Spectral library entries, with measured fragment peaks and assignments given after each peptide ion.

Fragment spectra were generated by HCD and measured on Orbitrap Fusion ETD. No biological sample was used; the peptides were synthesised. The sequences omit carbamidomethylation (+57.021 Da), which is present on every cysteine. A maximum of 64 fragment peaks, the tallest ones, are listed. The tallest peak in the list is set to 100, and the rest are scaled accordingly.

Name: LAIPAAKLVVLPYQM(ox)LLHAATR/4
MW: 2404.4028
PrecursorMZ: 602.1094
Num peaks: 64
120.081 4
129.103 8
157.134 16 a2
169.098 6 PA internal
178.211 4
185.129 39 b2
185.165 3 LV-CO internal
200.140 4 AK internal
213.159 4 LV internal
233.128 4 PY-CO internal
240.134 7 PAA internal
253.192 6
261.124 3 PY internal
278.154 4 y5^2
298.213 9 b3
312.229 3 LVV internal
347.205 4 y3
368.229 10 PAAK internal
382.773 7
389.183 6 PYQ internal
396.772 5
418.240 11 y4
439.565 22 y11^3
463.303 4
464.759 3 y8^2
477.261 5 y12^3
481.313 9 PAAKL internal
520.274 5 y9-NH3^2
528.790 5 y9^2
555.301 16 y5
578.319 4 y10-CH4SO^2
580.382 12 PAAKLV internal
610.318 9 y10^2
626.844 23 y11-CH4SO^2
647.376 3 y17^3
647.702 3 y17^3 M+1
650.328 5 y11-NH3^2
658.843 100 y11^2
664.376 3
668.386 10 y6
679.451 16
682.074 12
693.466 6
703.408 65 y19^3
715.385 21 y12^2
733.421 3
741.102 6 y20^3
741.436 11 y20^3 M+1
764.919 11 y13^2
765.110 3
778.519 4 b8
781.471 7 y7
792.538 21
811.464 6
814.450 11 y14^2
864.510 4 y8-CH4SO
870.996 9 y15^2
877.595 7 b9
928.490 4
970.528 3
976.664 7 b10
992.564 3 y9-CH4SO
1056.561 3 y9
1316.696 6
Chance of being right: 0.99

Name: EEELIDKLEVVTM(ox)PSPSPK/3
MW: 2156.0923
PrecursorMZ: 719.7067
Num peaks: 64
101.071 6
102.055 13 a1
110.071 15
120.081 34
129.102 19 y1-H2O
136.076 22
147.113 12 y1
147.463 7
147.477 6
175.119 6
178.214 20
183.150 14
187.144 7
201.123 17 VT internal
211.144 6
215.139 23 EL-CO internal
226.118 6
229.118 6 ID internal
231.097 13 a2
243.136 11 EL internal
244.166 17 y2
259.092 7 b2
328.170 14
346.176 12
370.123 7 b3-H2O
428.247 22 y4
430.712 8 y8^2
445.246 17
483.212 7 b4-H2O
514.270 7
532.276 15
594.314 7
612.335 100 y6
627.352 15
632.333 7
645.807 6
690.859 6 b12-H2O^2
691.358 6 b12-NH3^2
692.369 7
695.372 12 y7-CH4SO
710.868 7
711.345 7
713.682 20
714.025 13 p-NH3^3
714.349 14 p-NH3^3 M+1
759.369 35 y7
796.418 18 y8-CH4SO
829.434 6 a7
842.425 7
857.430 16 b7
860.416 42 y8
885.992 7
895.488 6 y9-CH4SO
950.517 7
952.513 11
959.485 24 y9
970.502 7 b8
1058.554 13 y10
1081.539 17 b9-H2O
1099.548 32 b9
1126.603 14
1180.607 13 b10-H2O
1194.561 7
1198.617 20 b10
Chance of being right: 0.99

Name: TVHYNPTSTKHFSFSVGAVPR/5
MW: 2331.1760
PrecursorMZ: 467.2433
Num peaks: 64
101.071 5
102.055 2
110.071 19 imm H
120.081 33 imm F
129.102 7
136.075 6 imm Y
136.589 4 y2^2
143.118 4 AV-CO internal
147.113 4
155.081 5
157.134 2
159.112 6
169.133 2
171.113 9 AV internal
173.129 18 a2
175.119 28 y1
178.220 2
183.149 2
186.124 2 y3^2
199.107 2 PT internal
201.123 6 b2
207.112 11 FS-CO internal
235.106 6 FS internal
251.150 5
254.158 2 y2-H2O
255.145 13 y2-NH3
272.172 100 y2
273.138 2 HY-CO internal
301.130 5 HY internal
338.183 20 b3
371.240 19 y3
384.197 6
384.691 6
393.202 2
398.691 2
407.201 5 b7^2
415.170 2 HYN internal
417.179 5
442.276 14 y4
470.246 5
499.299 48 y5
501.244 6 b4
504.253 4
512.244 4
572.943 2
573.280 6
587.292 4 a5
598.267 2 b5-NH3
615.288 23 b5
625.309 4
699.354 2
707.343 2 b12^2
743.380 2
744.377 2 y20^3
750.865 4 b13^2
768.351 5
776.867 4
835.408 5
858.914 5 b15-H2O^2
867.917 4 b15^2
868.416 9
887.414 4
923.441 2
946.454 4
Chance of being right: 0.99

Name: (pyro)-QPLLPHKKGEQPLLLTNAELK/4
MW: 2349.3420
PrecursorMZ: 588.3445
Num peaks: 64
110.071 10 imm H
120.081 15
129.102 11 y1-H2O
136.076 9
147.113 10 y1
173.129 81
183.149 8 PL-CO internal
199.181 11
201.123 30
209.092 7 b2
211.145 7 PL internal
215.139 7 LT internal
233.165 9
260.196 16 y2
294.181 19 a3
389.242 7 y3
394.727 7 y7^2
403.221 7
407.266 22 a4
435.261 11 b4
443.234 7
446.253 7 b12^3
451.746 24
460.274 14 y4
474.611 16
487.288 11
487.780 8
494.292 8
508.290 30
512.237 8
529.262 9
556.322 8 b10^2
564.830 27
574.320 30 y5
579.311 8
584.098 14
611.832 9 b11-NH3^2
620.345 100 b11^2
621.357 25
625.320 11
633.700 9
654.377 8
654.876 9
668.875 15 b12^2
675.368 76 y6
711.419 9
716.903 7 b13-NH3^2
725.413 73 b13^2
767.956 7
770.443 8 y7-H2O
771.435 8 y7-NH3
772.391 11
781.959 79 b14^2
788.454 58 y7
838.507 18 b15^2
838.994 16
859.421 13
883.525 7 y8-H2O
884.518 7 y8-NH3
901.537 43 y8
915.522 8
974.445 72
1015.580 8
1128.653 10
Chance of being right: 0.99

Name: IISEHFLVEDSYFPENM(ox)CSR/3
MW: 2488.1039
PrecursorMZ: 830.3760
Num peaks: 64
120.081 35 imm F
136.076 41 imm Y
178.209 4
199.181 8 a2
227.102 4 PE internal
227.176 5 b2
231.097 6
242.150 5
283.141 12
299.172 5
344.183 4
368.231 5
396.225 16
402.235 27
412.254 6
423.182 10 y7-CH4SO^2
455.181 69 y7^2
467.301 4
472.243 6
495.293 14
496.283 6
511.249 5
514.291 6
528.716 22 y8^2
529.270 5
608.378 9
614.370 6
619.257 5 y5-CH4SO
624.334 15
625.323 6
626.818 7 b11-H2O^2
635.818 7 b11^2
642.347 27
683.260 11 y5
707.451 6
727.373 10 b6
737.426 8
755.431 18
812.306 10 y6
821.436 5
821.910 4
840.456 14 b7
841.470 5 b7 M+1
845.357 47 y7-CH4SO
882.382 6
909.355 100 y7
939.534 15 b8
953.419 14
957.423 5
992.426 11 y8-CH4SO
1052.492 11
1053.518 5
1056.423 18 y8
1068.573 7 b9
1165.577 14 b10-H2O
1183.609 7 b10
1252.618 18 b11-H2O
1258.646 4
1264.635 7
1270.629 14 b11
1415.693 13 b12-H2O
1433.685 7 b12
1580.757 4 b13
1581.745 6 b13 M+1
Chance of being right: 0.99

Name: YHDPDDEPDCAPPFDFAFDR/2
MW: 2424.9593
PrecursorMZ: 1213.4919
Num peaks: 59
110.071 2 imm H
112.288 2
118.467 2
120.590 2
124.692 2
134.830 3
134.886 5
136.724 2
147.466 15
147.485 2
166.062 4
175.119 18 y1
178.207 4
178.222 6
185.133 2
203.007 3
206.114 3
253.093 5 HD internal
273.134 10 a2
284.104 13
290.145 3 y2
301.129 75 b2
301.166 4
328.112 3 DPD internal
344.605 3
398.146 6 b3-H2O
416.156 100 b3
437.216 4 y3
457.157 9 PDDE internal
508.248 10 y4
572.187 12
655.319 40 y5
743.258 28 b6
744.271 4 b6 M+1
770.347 5 y6
777.840 4 y13^2
778.339 5 y13^2 M+1
844.957 3
872.305 42 b7
1005.914 16 y17^2
1014.462 13 y8
1017.987 4
1018.482 16
1063.430 4 y18^2
1063.934 5 y18^2 M+1
1084.370 6 b9
1111.520 81 y9
1131.950 15 y19^2
1137.451 4
1182.554 14 y10
1195.991 5
1204.495 5 p-H2O^2
1204.987 22 p-NH3^2
1315.458 30 b11
1342.587 19 y11
1554.667 38 y13
1683.682 12 y14
1684.719 4
1798.701 5 y15
Chance of being right: 0.99